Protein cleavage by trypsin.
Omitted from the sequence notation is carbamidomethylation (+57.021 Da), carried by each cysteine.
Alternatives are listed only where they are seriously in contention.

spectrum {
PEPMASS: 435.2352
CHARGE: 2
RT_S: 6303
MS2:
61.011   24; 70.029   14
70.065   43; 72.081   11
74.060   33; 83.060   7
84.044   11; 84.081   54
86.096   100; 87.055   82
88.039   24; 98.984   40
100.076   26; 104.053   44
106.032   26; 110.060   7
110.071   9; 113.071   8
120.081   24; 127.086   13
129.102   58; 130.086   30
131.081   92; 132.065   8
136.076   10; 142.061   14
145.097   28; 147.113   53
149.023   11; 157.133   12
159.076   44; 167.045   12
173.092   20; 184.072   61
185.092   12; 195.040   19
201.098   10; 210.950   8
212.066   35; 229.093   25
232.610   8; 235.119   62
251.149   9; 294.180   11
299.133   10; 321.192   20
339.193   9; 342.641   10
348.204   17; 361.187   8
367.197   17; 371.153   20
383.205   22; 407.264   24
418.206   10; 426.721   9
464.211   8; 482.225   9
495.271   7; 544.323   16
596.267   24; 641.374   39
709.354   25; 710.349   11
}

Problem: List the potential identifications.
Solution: NNPHLFK - confident, 99%

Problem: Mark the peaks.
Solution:
  70.065 imm P
  84.081 imm K-NH3
  86.096 imm L/I
  87.055 a_1
  110.071 imm H
  120.081 imm F
  129.102 y_1-H2O
  130.086 y_1-NH3
  147.113 y_1
  201.098 a_2
  212.066 b_2-NH3
  229.093 b_2
  294.180 y_2
  321.192 y_5 2+
  348.204 int PHL
  407.264 y_3
  426.721 precursor-NH3 2+
  495.271 int PHLF
  544.323 y_4
  641.374 y_5

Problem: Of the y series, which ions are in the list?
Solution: y1, y2, y3, y4 and y5.

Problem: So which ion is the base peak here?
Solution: mz=86.096; ion=imm L/I; description=the immonium ion of leucine or isoleucine

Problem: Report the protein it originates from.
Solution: Glycosyltransferase family 4 protein (HGK51_04875, A0ABD7CDQ9, Helicobacter pylori), residues 380 to 386; the same sequence is also encoded elsewhere (other genes: 22).

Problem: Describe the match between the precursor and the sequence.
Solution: The mass error is +0.4 ppm, as the calculated m/z is 435.2350.